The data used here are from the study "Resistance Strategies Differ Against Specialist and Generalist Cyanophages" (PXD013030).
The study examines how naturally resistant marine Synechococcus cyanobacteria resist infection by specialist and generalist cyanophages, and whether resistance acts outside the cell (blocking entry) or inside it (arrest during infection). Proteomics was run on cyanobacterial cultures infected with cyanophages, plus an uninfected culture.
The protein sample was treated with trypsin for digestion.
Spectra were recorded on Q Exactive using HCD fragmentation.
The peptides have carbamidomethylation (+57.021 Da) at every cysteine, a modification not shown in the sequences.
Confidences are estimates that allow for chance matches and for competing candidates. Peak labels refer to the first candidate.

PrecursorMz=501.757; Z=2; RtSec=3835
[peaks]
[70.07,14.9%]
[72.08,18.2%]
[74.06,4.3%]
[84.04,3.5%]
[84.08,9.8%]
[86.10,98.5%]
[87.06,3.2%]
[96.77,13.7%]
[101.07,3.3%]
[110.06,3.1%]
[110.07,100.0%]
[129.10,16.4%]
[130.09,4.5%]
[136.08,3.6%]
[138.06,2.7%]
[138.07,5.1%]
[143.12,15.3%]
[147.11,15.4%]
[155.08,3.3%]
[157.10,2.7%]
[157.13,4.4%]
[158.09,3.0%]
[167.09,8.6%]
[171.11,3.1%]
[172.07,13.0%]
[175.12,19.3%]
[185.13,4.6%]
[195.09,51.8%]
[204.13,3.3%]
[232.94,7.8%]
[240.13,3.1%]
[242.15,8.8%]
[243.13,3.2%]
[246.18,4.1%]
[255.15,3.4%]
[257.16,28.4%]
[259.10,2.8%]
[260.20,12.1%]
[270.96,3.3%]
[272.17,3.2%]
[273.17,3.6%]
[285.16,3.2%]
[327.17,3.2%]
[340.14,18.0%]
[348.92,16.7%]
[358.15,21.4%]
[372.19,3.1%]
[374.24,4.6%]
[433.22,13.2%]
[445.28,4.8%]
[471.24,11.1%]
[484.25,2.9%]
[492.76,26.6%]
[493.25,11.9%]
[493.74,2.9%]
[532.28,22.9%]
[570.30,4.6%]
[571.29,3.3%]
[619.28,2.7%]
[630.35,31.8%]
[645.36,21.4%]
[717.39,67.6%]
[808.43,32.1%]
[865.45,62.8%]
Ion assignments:
175.12,y1
433.22,y4
532.28,y5
645.36,y6
808.43,y7
865.45,y8
195.09,b2
358.15,b3
471.24,b4
570.30,b5
158.09,y1-NH3
340.14,b3-H2O
167.09,a2
492.76,precursor-H2O^2
493.25,precursor-NH3^2
129.10,internal VG-CO
157.10,internal VG
259.10,internal GSN
72.08,imm(V)
86.10,imm(L/I)
87.06,imm(N)
110.07,imm(H)
136.08,imm(Y)
Ranked matches:
1. HGYLVGSNR [0.99]
Modified residues: none
Formula: C43H67N15O13
Calculated monoisotopic mass: 1001.5043 Da
Backbone bonds with an ion: 6 of 8
Order not fixed by the main ion series: G6-N8